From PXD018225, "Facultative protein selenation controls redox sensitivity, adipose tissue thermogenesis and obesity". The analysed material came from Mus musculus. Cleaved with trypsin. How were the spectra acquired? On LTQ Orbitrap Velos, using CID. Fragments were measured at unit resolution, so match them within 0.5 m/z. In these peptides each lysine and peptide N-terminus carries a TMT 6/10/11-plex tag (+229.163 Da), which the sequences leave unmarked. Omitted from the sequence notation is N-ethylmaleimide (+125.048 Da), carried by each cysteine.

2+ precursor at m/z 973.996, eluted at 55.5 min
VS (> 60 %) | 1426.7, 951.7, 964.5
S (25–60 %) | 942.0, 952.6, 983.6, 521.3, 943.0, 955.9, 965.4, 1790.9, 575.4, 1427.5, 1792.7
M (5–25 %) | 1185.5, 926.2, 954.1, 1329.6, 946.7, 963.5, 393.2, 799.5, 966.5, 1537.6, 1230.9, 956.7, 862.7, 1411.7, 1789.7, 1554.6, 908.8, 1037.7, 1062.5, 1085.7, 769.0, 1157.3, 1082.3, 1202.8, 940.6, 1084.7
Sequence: YQPSYDTTILTEMR, probability 99%
PTMs: only the fixed ones
Elemental formula: C83[13C]4H136N19[15N]O28S
Share of listed intensity explained: 34%
Bonds covered: 6 of 13
Source protein: Upstream-binding protein 1 (Ubp1, Q811S7)
Order not fixed by the main ion series: S4-D6, T11-R14
Explained peaks:
| m/z | ion |
|---|---|
| 964.5 | y8 |
| 1329.6 | y11 |
| 1426.7 | y12 |
| 1554.6 | y13 |
| 393.2 | b1 |
| 521.3 | b2 |
| 983.6 | b6 |
| 1185.5 | b8 |
| 1411.7 | b10 |
| 1062.5 | y9-17 |
| 769.0 | y13-18^2 |